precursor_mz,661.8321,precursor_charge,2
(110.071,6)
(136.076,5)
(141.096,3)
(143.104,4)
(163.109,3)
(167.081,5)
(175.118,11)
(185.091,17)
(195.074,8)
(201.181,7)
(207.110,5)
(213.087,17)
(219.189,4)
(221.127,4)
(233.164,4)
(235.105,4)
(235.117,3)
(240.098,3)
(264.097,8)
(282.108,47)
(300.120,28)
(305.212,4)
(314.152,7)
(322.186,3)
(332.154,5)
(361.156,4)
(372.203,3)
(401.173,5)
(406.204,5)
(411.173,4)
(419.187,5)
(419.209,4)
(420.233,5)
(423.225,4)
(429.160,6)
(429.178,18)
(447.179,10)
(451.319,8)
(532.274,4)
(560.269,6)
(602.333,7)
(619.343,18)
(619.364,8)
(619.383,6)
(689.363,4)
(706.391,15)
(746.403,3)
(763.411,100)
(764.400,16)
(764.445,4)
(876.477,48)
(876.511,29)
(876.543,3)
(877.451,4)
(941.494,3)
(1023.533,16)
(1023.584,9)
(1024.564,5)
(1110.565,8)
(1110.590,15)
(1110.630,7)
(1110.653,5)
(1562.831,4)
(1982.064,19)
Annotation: y1+ = 175.118, y2+ = 322.186, y5+ = 619.364, y6+ = 706.391, y7+ = 763.411, y8+ = 876.477, y10+ = 1110.590, b2+ = 213.087, b3+ = 300.120, b4+ = 447.179, b5+ = 560.269, y3-NH3+ = 406.204, y5-NH3+ = 602.333, y6-NH3+ = 689.363, b2-H2O+ = 195.074, b3-H2O+ = 282.108, b4-H2O+ = 429.178, a2+ = 185.091, a5+ = 532.274, int SF-CO = 207.110, int SF = 235.105
ID: DPSFIGSPVTFR (prob. 99%)
Formula: C61H91N15O18
Calculated monoisotopic mass: 1321.6667 Da
Share of listed intensity explained: 58%
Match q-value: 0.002
Measured neutral mass: 1321.650 Da

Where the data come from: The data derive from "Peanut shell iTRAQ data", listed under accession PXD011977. The sample is from Arachis hypogaea. Sample details: run type: fraction series; material: shell; extract: high-pH reversed-phase peptide fraction; itraq channels: mixed treatment conditions. Digested with trypsin. Instrument: TripleTOF 5600.